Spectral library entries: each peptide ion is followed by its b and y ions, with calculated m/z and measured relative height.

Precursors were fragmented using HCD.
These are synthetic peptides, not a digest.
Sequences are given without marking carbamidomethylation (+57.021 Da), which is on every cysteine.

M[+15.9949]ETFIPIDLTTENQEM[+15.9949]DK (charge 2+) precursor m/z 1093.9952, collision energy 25
<pre>
277.09 12 <b2>
378.13 9 <b3>
525.20 22 <b4>
638.29 33 <b5>
775.36 8 <y13++>
780.32 4 <y6>
831.90 3 <y14++>
1010.41 4 <y8>
1111.46 5 <y9>
1177.58 2 <b10>
1224.54 5 <y10>
1339.57 6 <y11>
1452.65 2 <y12>
1549.71 100 <y13>
1662.79 6 <y14>
1809.86 3 <y15>
</pre>

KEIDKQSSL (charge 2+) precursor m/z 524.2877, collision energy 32
<pre>
132.10 27 <y1>
219.13 44 <y2>
258.14 21 <b2>
306.17 10 <y3>
371.23 31 <b3>
371.71 10 <b6++>
415.22 19 <b7++>
434.22 19 <y4>
458.74 15 <b8++>
486.26 33 <b4>
562.32 35 <y5>
614.35 33 <b5>
677.35 58 <y6>
742.41 21 <b6>
790.43 100 <y7>
829.44 29 <b7>
916.47 10 <b8>
919.47 75 <y8>
</pre>

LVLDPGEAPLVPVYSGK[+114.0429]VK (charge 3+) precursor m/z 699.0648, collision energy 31
<pre>
147.11 1 <y1>
213.16 17 <b2>
326.24 2 <b3>
441.27 6 <b4>
488.32 4 <y3>
496.28 65 <y8++>
538.32 2 <b5>
545.34 14 <y4>
545.82 3 <y9++>
632.37 27 <y5>
724.39 8 <b7>
795.42 100 <b8>
827.96 7 <y15++>
892.48 10 <b9>
894.50 14 <y7>
991.56 69 <y8>
1005.56 24 <b10>
1090.63 2 <y9>
1104.63 17 <b11>
1300.75 4 <b13>
</pre>

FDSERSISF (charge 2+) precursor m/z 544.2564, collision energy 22
<pre>
166.09 68 <y1>
253.12 97 <y2>
263.10 35 <b2>
350.13 5 <b3>
366.20 2 <y3>
413.21 3 <y7++>
418.20 5 <b7++>
461.72 23 <b8++>
470.72 3 <y8++>
479.18 3 <b4>
609.34 11 <y5>
635.28 4 <b5>
722.31 7 <b6>
738.38 9 <y6>
825.41 59 <y7>
835.39 100 <b7>
922.43 56 <b8>
940.44 27 <y8>
</pre>

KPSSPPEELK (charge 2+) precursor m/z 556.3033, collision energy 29
<pre>
147.11 25 <y1>
226.15 28 <b2>
260.20 42 <y2>
313.19 3 <b3>
356.70 3 <y6++>
362.19 1 <b7++>
389.24 7 <y3>
400.22 10 <b4>
426.71 4 <b8++>
483.25 6 <b9++>
492.26 69 <y9++>
497.27 1 <b5>
615.33 8 <y5>
712.39 47 <y6>
723.37 11 <b7>
799.42 24 <y7>
852.41 43 <b8>
886.45 56 <y8>
965.49 27 <b9>
983.50 100 <y9>
</pre>

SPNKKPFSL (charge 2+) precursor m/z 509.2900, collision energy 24
<pre>
132.10 9 <y1>
185.09 24 <b2>
219.13 31 <y2>
299.14 7 <b3>
366.20 4 <y3>
400.23 44 <b7++>
417.25 58 <y7++>
427.23 20 <b4>
443.74 74 <b8++>
463.26 34 <y4>
465.77 100 <y8++>
555.32 23 <b5>
591.35 31 <y5>
719.45 21 <y6>
799.45 24 <b7>
833.49 44 <y7>
886.48 5 <b8>
</pre>

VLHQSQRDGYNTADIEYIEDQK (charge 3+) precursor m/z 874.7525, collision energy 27
<pre>
147.11 30 <y1>
275.17 40 <y2>
350.22 100 <b3>
519.24 30 <y4>
632.33 20 <y5>
649.82 40 <b11++>
700.34 30 <b12++>
735.86 30 <b13++>
793.37 80 <b14++>
795.39 30 <y6>
914.43 50 <b16++>
924.43 40 <y7>
995.97 40 <b17++>
1029.47 20 <y17++>
1037.52 40 <y8>
1072.99 90 <y18++>
1137.02 70 <y19++>
1152.54 40 <y9>
1205.55 30 <y20++>
1223.58 40 <y10>
</pre>

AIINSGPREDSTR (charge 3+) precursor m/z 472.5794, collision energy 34
<pre>
175.12 4 <y1>
185.13 9 <b2>
363.20 10 <y3>
430.71 1 <y7++>
459.23 3 <y8++>
478.23 1 <y4>
502.74 9 <y9++>
559.76 39 <y10++>
616.30 100 <y11++>
672.85 4 <y12++>
</pre>

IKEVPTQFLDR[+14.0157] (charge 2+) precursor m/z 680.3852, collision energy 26
<pre>
189.13 6 <y1>
242.19 18 <b2>
371.23 16 <b3>
445.74 3 <y7++>
470.30 26 <b4>
495.27 3 <y8++>
564.31 2 <y4>
623.84 22 <y10++>
692.37 1 <y5>
793.42 2 <y6>
796.46 1 <b7>
890.47 100 <y7>
989.54 19 <y8>
1118.58 41 <y9>
1171.64 3 <b10>
</pre>

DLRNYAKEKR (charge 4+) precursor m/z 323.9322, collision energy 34
<pre>
175.12 95 <y1>
265.49 6 <y6+++>
280.68 23 <y4++>
303.21 68 <y2>
316.20 66 <y5++>
355.54 38 <y8+++>
385.22 17 <b3>
393.23 24 <y9+++>
397.73 23 <y6++>
432.26 100 <y3>
499.26 13 <b4>
560.35 50 <y4>
631.39 21 <y5>
</pre>

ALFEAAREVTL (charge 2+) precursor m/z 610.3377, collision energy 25
<pre>
132.10 15 <y1>
185.13 30 <b2>
233.15 83 <y2>
332.20 14 <b3>
380.21 1 <b7++>
444.73 17 <b8++>
461.24 10 <b4>
494.27 11 <b9++>
518.28 35 <y9++>
532.28 5 <b5>
544.79 36 <b10++>
574.82 3 <y10++>
603.31 6 <b6>
617.36 13 <y5>
688.40 29 <y6>
759.44 59 <y7>
888.46 73 <b8>
987.53 100 <b9>
1035.55 56 <y9>
1088.57 21 <b10>
</pre>